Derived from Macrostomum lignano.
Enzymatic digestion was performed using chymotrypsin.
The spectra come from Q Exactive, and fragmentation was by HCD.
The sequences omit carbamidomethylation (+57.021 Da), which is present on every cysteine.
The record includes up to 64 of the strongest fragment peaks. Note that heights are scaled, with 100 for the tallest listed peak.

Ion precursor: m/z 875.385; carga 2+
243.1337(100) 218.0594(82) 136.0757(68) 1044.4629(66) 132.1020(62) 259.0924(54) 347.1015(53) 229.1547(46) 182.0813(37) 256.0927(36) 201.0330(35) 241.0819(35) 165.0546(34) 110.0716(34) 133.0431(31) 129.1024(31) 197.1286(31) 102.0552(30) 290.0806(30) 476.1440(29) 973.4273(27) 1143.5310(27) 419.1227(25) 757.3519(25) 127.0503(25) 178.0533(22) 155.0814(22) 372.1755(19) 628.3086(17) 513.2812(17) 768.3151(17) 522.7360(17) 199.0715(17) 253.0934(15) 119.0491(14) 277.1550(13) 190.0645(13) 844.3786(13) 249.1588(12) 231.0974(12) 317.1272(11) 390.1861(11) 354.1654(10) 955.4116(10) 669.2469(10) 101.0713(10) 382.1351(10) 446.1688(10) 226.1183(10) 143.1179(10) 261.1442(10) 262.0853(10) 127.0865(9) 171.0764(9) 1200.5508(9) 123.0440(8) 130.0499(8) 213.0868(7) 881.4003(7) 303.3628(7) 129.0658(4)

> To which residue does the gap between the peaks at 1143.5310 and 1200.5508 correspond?
The peaks are 57.0198 apart, matching glycine (G) with residue mass 57.0215.

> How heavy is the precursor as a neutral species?
Neutral mass = 2 × (m/z − 1.00728) = 1748.755 Da.

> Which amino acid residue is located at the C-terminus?
Leucine or isoleucine (L/I)

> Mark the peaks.
y_1 +L 132.10
y_2 +E 261.14
y_3 +E 390.19
b_2 +YL 277.16
b_4 +VH 513.28
b_5 +D 628.31
b_6 +E 757.35
b_7 +S 844.38
b_8 +E 973.43
b_9 +A 1044.46
b_9 2+ 522.74
b_10 +V 1143.53
b_11 +G 1200.55
y_2-H2O 243.13
y_3-H2O 372.18
b_8-H2O 955.41
a_2 249.16
internal VGC 317.13
internal GCE 347.10
internal HDE 382.14
internal CEE 419.12
internal VGCE 446.17
internal GCEE 476.14
imm. E 102.06
imm. H 110.07
imm. C(cam) 133.04
imm. Y 136.08

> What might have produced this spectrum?
YLVHDESEAVGCEEL - 99%

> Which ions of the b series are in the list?
b2, b4, b5, b6, b7, b8, b9, b10 and b11.